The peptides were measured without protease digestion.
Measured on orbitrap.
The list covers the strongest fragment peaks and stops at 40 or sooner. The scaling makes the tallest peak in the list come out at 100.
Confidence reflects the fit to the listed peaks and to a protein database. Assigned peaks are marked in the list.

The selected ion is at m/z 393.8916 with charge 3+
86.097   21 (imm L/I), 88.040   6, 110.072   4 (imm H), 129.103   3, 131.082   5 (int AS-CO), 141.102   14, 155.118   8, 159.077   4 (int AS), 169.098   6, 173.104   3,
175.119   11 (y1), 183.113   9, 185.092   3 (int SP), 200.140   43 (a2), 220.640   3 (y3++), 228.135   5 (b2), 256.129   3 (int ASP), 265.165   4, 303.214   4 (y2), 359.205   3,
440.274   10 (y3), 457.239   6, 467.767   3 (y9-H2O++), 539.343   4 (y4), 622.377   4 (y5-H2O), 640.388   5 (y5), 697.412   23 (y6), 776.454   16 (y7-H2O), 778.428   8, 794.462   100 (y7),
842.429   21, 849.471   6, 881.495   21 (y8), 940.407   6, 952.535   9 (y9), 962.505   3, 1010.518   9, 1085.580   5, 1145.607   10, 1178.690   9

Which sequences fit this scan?
NIASPGTVHKR
Probability correct: 0.99

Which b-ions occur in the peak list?
b2.